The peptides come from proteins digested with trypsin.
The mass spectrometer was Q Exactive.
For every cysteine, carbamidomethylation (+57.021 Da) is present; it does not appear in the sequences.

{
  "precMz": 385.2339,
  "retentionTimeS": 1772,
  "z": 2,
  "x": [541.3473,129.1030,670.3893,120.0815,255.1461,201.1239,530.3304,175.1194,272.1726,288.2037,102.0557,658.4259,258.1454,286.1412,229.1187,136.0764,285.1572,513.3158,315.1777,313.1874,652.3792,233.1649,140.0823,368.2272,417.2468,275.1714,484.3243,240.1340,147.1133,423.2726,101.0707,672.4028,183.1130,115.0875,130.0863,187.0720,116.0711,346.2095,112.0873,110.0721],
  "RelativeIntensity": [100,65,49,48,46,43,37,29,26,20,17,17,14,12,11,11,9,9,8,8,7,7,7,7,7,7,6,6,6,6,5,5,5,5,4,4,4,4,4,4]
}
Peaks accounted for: 175.1194 is y1 +R | 272.1726 is y2 +P | 484.3243 is y4 +VL | 541.3473 is y5 +G | 670.3893 is y6 +E | 229.1187 is b2 +VE | 286.1412 is b3 +G | 255.1461 is y2-NH3 | 368.2272 is y3-NH3 | 652.3792 is y6-H2O | 201.1239 is a2 | 258.1454 is a3 | 187.0720 is int EG | 102.0557 is Imm-E | 112.0873 is Imm-R-NH3
Rank 1: VEGVLPR
ID confidence: confident, 99%
Also possible: none found
Modifications: none
Molecular formula: C34H60N10O10
Calculated monoisotopic mass: 768.4494 Da
Share of listed intensity explained: 55%
Bonds covered: 5 of 6
Measured neutral mass: 768.453 Da